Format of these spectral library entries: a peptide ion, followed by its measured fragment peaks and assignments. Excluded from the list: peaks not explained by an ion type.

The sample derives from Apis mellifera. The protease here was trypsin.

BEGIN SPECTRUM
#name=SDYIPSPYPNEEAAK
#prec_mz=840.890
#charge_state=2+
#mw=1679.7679
# Ion m/z,Abundance,label
70.066,6,imm. P
86.097,6,imm. L/I
129.101,1,y1-H2O
136.077,100,imm. Y
137.078,6,imm. Y M+1
157.097,6,int PS-CO
167.081,2,int PS-H2O
175.073,2,a2
185.091,8,int PS
203.067,7,b2
212.107,2,int PN
218.150,2,y2
233.129,9,int PY-CO
261.124,3,int PY
323.131,1,int PNE-H2O
338.137,2,a3
341.151,2,int PNE
348.128,3,b3-H2O
366.130,48,b3
379.693,1,y7++
418.226,3,y4
451.217,3,a4
470.188,3,int PNEE
479.210,3,b4
509.744,7,y9++
541.222,2,int PNEEA
547.280,1,y5
553.258,1,y10++
601.253,2,int PYPNE
601.789,6,y11++
602.282,3,y11++ M+1
612.259,2,int PNEEAA
730.307,1,int PYPNEE
740.360,1,y7-H2O
741.340,1,y7-NH3
758.365,25,y7
921.428,3,y8
1018.482,19,y9
1105.508,3,y10
1184.558,2,y11-H2O
1185.538,2,y11-NH3
1202.566,39,y11
END SPECTRUM
Est. probability: 0.99

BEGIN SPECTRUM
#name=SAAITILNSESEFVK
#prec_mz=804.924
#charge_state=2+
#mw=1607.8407
# Ion m/z,Abundance,label
86.097,42,imm. L/I
120.081,5,imm. F
129.104,5,y1-H2O
131.083,26,a2
147.111,20,y1
159.077,47,b2
187.142,9,int IT-CO
215.143,10,int IT
217.083,6,int SE
230.114,100,b3
256.168,6,int AAI
286.176,11,int AIT
315.202,32,a4
343.197,4,b4
393.249,24,y3
426.239,51,b5-H2O
427.236,7,b5-H2O M+1
444.242,11,b5
504.290,4,y4-H2O
522.288,6,y4
539.323,12,b6-H2O
557.330,11,b6
591.310,4,y5-H2O
609.320,10,y5
720.342,4,y6-H2O
738.366,10,y6
825.395,13,y7
922.409,9,y8-NH3
939.433,35,y8
940.449,5,y8 M+1
1035.497,6,y9-NH3
1052.519,44,y9
1165.613,11,y10
1266.655,39,y11
1379.732,7,y12
END SPECTRUM
Est. probability: 0.99

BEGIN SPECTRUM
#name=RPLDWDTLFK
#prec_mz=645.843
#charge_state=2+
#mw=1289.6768
# Ion m/z,Abundance,label
70.066,12,imm. P
74.061,16,imm. T
84.081,38,imm. K-NH3
86.097,78,imm. L/I
112.085,10,imm. R-NH3
120.080,100,imm. F
121.087,12,imm. F M+1
129.103,63,y1-H2O
130.086,70,y1-NH3
147.113,90,y1
159.093,11,imm. W
189.089,4,int DT-CO
217.080,6,int DT
237.131,8,b2-NH3
276.170,10,y2-H2O
277.152,5,y2-NH3
294.181,83,y2
326.178,15,b5-NH3++
330.162,3,int DTL
350.211,4,b3-NH3
367.248,8,b3
392.192,7,b6++
407.267,5,y3
433.715,11,b7-H2O++
442.719,5,b7++
465.245,4,b4-NH3
482.277,58,b4
490.263,9,b8-H2O++
490.757,4,b8-NH3++
508.309,27,y4
627.272,5,int PLDWD
636.850,14,precursor-H2O++
637.340,13,precursor-NH3++
668.357,8,b5
766.348,18,b6-NH3
783.373,69,b6
809.416,9,y6
866.413,26,b7-H2O
867.396,10,b7-NH3
884.424,62,b7
924.415,4,y7
969.503,35,a8
979.489,18,b8-H2O
997.506,57,b8
1116.581,14,y9-H2O
1134.591,5,y9
1144.567,21,b9
END SPECTRUM
Est. probability: 0.99

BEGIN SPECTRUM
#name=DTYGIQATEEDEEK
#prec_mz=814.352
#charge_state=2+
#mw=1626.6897
# Ion m/z,Abundance,label
86.096,41,imm. L/I
88.042,34,a1
129.100,18,y1-H2O
130.087,12,y1-NH3
136.075,100,imm. Y
137.081,7,imm. Y M+1
147.116,9,y1
217.077,57,b2
221.090,50,int YG
258.140,43,y2-H2O
276.156,14,y2
322.144,14,int TYG
362.134,26,b3-H2O
374.122,14,int EED
380.139,19,b3
419.172,15,b4-H2O
430.190,10,int QATE
437.161,79,b4
503.207,6,y4-NH3
520.217,34,y4
649.276,18,y5
697.292,10,y12-H2O++
760.286,12,y6-H2O
778.320,30,y6
805.858,7,precursor-NH3++
850.391,8,b8
879.352,41,y7
932.363,16,y8-H2O
950.403,28,y8
1060.437,7,y9-H2O
1061.405,25,y9-NH3
1078.470,47,y9
1191.554,12,y10
1192.549,12,y10 M+1
1248.565,28,y11
END SPECTRUM
Est. probability: 0.99